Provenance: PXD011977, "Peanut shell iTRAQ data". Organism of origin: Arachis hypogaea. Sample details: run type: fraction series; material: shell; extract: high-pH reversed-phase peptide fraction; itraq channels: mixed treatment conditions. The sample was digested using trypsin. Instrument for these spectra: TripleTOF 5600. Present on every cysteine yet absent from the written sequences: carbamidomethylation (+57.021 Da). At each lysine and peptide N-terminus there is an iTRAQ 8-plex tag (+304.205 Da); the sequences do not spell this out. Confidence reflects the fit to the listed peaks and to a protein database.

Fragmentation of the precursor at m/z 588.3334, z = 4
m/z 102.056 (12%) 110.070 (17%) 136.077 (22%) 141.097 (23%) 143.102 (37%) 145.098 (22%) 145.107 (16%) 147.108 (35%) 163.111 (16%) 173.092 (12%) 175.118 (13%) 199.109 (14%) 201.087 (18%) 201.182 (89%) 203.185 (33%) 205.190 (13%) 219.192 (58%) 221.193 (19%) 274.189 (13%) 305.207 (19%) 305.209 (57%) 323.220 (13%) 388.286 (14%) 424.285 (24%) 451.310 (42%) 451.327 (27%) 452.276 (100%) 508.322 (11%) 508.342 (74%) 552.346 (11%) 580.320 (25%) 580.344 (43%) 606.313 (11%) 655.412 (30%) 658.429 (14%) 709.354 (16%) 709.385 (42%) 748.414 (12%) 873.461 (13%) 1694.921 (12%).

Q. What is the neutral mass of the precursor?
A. 2349.304 Da, i.e. (m/z − 1.00728) × 4.

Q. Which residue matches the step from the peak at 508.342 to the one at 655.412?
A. Delta = 147.070; match: phenylalanine (F) (residue mass 147.068).

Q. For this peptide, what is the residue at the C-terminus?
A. Lysine (K).

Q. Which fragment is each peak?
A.
- y2, 508.342
- y3, 655.412
- b1, 452.276
- b2, 580.344
- b3, 709.385
- b8 2+, 748.414
- a1, 424.285
- a2, 552.346
- immonium E, 102.056

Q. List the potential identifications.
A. FQEPGKAEAEFGK (high, 99%)

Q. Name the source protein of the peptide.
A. soluble epoxide hydrolase (Ahy_B06g081002, A0A444YJP7), residues 512 to 524.